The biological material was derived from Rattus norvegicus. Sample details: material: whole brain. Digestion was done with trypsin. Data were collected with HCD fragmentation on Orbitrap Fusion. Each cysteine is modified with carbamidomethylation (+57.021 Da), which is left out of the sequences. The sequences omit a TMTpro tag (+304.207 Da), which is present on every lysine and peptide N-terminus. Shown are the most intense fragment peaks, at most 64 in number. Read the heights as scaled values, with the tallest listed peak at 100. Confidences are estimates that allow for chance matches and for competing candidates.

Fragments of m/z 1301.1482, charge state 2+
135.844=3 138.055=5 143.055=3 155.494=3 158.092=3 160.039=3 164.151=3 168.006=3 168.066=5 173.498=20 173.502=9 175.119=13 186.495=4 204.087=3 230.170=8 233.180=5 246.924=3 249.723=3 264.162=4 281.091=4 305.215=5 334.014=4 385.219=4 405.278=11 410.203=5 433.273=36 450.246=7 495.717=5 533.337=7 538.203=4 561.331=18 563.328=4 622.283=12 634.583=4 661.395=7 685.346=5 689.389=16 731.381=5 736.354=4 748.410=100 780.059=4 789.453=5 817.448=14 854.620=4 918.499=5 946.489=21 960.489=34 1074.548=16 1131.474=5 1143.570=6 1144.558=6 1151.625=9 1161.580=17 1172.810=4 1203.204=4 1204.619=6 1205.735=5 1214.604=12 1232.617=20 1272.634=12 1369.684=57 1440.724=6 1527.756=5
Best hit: QQQQEQSAPPSQPDGQLQFR
Assignment confidence: 0.99
Molecular formula: C104[13C]7H174N32[15N]2O38
Monoisotopic mass: 2600.2904 Da
Precursor error: -3.3 ppm
Matched intensity: 77%
Cleavages seen: 14 of 19
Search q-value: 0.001
Measured neutral mass: 2600.282 Da
Residues the ladder does not order: P10-Q12, P13-D14, G15-Q16, Q18-F19
Identified fragments: y1 at 175.119, y3 at 450.246, y4 at 563.328, y6 at 748.410, y8 at 960.489, y11 at 1272.634, y12 at 1369.684, y12^2+ at 685.346, y13 at 1440.724, y14 at 1527.756, b1 at 433.273, b2 at 561.331, b3 at 689.389, b4 at 817.448, b5 at 946.489, b6 at 1074.548, b7 at 1161.580, b8 at 1232.617, y1-NH3 at 158.092, y6-NH3 at 731.381, b7-H2O at 1143.570, b7-NH3 at 1144.558, b8-H2O at 1214.604, a1 at 405.278, a2 at 533.337, a3 at 661.395, a4 at 789.453, a5 at 918.499, a8 at 1204.619, internal-PPSQ at 410.203, internal-PPSQPD at 622.283, intact tag at 305.215